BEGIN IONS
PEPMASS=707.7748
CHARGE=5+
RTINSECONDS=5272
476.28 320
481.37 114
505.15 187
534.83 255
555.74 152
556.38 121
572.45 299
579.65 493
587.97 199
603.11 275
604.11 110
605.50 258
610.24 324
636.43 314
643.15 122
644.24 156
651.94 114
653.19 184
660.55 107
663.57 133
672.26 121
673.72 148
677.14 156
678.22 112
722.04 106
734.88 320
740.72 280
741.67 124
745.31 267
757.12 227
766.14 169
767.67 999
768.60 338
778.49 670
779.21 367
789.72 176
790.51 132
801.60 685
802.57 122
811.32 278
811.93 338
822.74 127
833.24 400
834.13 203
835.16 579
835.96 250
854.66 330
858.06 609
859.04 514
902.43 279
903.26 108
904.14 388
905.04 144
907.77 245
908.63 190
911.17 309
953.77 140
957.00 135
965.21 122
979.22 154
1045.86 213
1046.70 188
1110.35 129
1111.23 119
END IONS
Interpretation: TTSHGRVGATAAVYSAAILEYLTAEVLELAGNASK
Estimated probability: 90%
Modified residues: none
Molecular formula: C155H252N42O52
Calculated monoisotopic mass: 3533.8366 Da
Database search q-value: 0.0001
Interpreted peaks: 801.60 is b(17)++, 858.06 is b(18)++, 854.66 is y(16)++, 610.24 is b(19)+++, 476.28 is y(5), 911.17 is y(17)++, 902.43 is y(9), 605.50 is b(13)++, 766.14 is b(16)++, 979.22 is b(20)++, 555.74 is b(12)++, 903.26 is y(9) isotope, 660.55 is y(7)

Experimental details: Source species: Homo sapiens. Recorded for this sample: material: cancer cells. The digest was prepared with trypsin. Instrument: LTQ Orbitrap Velos, CID. The fragment scans are low resolution (about ±0.5 m/z).